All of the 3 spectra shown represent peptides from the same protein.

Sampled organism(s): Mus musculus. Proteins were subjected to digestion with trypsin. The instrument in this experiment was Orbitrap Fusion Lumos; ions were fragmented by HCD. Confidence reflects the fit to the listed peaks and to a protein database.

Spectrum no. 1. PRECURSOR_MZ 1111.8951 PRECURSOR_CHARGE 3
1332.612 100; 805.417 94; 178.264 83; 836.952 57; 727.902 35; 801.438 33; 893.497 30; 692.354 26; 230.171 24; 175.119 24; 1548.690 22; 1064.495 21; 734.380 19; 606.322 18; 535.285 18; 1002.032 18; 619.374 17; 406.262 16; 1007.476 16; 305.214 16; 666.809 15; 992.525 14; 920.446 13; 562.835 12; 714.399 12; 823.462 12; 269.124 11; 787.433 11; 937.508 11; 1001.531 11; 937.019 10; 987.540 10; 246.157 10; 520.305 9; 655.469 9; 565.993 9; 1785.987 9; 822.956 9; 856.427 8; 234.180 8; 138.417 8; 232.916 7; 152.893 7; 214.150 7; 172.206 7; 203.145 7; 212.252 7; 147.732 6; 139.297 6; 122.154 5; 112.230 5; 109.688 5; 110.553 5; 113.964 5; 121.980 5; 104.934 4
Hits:
#1 [+304.2071]-TNGDK[+304.2071]IGC[+57.0215]FALSEPGNGSDAGAASTTAR (confident)
Labelled peaks:
175.119	y1
246.157	y2
535.285	y5
606.322	y6
734.380	y8
805.417	y9
920.446	y10
1007.476	y11
1064.495	y12
1332.612	y15
666.809	y15++
1548.690	y17
406.262	b1
520.305	b2
692.354	b4
562.835	b5++
619.374	b6++
727.902	b8++
801.438	b9++
836.952	b10++
1785.987	b11
893.497	b11++
937.019	b12++
1001.531	b13++
992.525	b13-H2O++
269.124	PGN internal
305.214	intact tag
1002.032	b13++ isotope

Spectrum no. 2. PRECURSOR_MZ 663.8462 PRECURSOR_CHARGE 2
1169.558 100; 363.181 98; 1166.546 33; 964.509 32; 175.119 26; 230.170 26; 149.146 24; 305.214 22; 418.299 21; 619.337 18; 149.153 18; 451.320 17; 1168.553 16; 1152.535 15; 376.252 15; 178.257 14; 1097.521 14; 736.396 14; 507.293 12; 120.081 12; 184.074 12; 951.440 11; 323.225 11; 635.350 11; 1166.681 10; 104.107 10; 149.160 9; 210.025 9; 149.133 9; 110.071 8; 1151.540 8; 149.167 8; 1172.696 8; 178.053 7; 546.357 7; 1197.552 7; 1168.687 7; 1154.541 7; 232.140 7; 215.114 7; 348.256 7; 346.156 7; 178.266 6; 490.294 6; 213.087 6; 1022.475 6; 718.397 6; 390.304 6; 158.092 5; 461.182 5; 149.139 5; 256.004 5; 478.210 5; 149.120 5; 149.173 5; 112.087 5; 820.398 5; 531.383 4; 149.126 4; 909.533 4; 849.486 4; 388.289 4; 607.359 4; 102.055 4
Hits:
#1 [+304.2071]-AMQTLDMGR (confident)
Labelled peaks:
175.119	y1
232.140	y2
363.181	y3
478.210	y4
820.398	y7
951.440	y8
376.252	b1
507.293	b2
635.350	b3
736.396	b4
849.486	b5
964.509	b6
158.092	y1-NH3
215.114	y2-NH3
346.156	y3-NH3
461.182	y4-NH3
348.256	a1
607.359	a3
112.087	Imm-R-NH3
305.214	intact tag

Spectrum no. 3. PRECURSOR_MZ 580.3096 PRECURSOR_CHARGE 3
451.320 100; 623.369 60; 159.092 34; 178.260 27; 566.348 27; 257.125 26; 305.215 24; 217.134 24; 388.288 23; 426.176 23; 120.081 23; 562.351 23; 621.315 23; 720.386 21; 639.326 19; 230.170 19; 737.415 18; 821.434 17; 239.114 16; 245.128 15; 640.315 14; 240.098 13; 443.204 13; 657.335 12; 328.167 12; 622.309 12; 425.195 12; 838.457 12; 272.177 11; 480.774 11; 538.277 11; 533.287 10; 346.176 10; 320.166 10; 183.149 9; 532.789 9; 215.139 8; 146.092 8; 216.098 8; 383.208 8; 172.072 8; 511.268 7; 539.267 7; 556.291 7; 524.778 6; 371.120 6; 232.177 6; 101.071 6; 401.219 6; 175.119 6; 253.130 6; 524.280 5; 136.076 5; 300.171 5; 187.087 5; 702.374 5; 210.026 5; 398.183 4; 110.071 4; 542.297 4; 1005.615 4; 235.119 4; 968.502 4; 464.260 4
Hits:
#1 QQWITPFTNGDK[+304.2071] (confident)
Labelled peaks:
451.320	y1
566.348	y2
623.369	y3
737.415	y4
838.457	y5
257.125	b2
443.204	b3
556.291	b4
657.335	b5
720.386	y4-NH3
821.434	y5-NH3
968.502	y6-NH3
532.789	y7-H2O++
239.114	b2-H2O
240.098	b2-NH3
425.195	b3-H2O
426.176	b3-NH3
538.277	b4-H2O
539.267	b4-NH3
639.326	b5-H2O
640.315	b5-NH3
101.071	a1
172.072	NG internal
215.139	IT internal
216.098	TN internal
217.134	PF-CO internal
245.128	PF internal
272.177	WI-CO internal
300.171	WI internal
328.167	TPF-H2O internal
346.176	TPF internal
383.208	WIT-H2O internal
401.219	WIT internal
120.081	Imm-F
159.092	Imm-W
305.215	intact tag
533.287	y7-H2O++ isotope

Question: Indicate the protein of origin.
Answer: Short-chain specific acyl-CoA dehydrogenase, mitochondrial (Acads, Q07417).

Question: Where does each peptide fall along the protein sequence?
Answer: QQWITPFTNGDK (137-148), TNGDKIGCFALSEPGNGSDAGAASTTAR (144-171), AMQTLDMGR (264-272).

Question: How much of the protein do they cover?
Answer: 11% (44 of 412 residues).